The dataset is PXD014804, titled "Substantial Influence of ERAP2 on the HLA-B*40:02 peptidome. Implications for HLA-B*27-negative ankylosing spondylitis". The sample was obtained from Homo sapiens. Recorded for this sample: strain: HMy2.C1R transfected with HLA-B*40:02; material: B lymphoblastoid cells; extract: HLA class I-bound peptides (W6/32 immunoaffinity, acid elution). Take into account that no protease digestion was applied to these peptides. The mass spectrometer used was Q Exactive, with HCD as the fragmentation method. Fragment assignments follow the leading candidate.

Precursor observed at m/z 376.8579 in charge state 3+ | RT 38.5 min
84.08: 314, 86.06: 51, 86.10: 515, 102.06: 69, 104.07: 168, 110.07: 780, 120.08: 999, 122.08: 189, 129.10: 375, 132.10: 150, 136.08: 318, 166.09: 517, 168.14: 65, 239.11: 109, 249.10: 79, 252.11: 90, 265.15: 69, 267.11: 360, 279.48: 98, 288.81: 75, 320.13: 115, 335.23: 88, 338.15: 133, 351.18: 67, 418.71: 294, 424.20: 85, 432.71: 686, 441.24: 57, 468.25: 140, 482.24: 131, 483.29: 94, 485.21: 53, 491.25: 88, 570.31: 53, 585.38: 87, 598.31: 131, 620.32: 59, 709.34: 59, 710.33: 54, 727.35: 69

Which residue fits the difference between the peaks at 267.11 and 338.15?
The difference is 71.04, which corresponds to alanine (A), residue mass 71.04.

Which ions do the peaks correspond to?
166.09 y1, 265.15 y2, 267.11 b2, 338.15 b3, 485.21 b4, 727.35 b6, 432.71 b7++, 482.24 b8++, 249.10 b2-H2O, 320.13 b3-H2O, 709.34 b6-H2O, 710.33 b6-NH3, 424.20 b7-NH3++, 239.11 a2, 252.11 internal NH, 351.18 internal NHV, 84.08 immonium K-NH3, 102.06 immonium E, 110.07 immonium H, 120.08 immonium F

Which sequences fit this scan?
HEAFKNHVF (confidence 99%)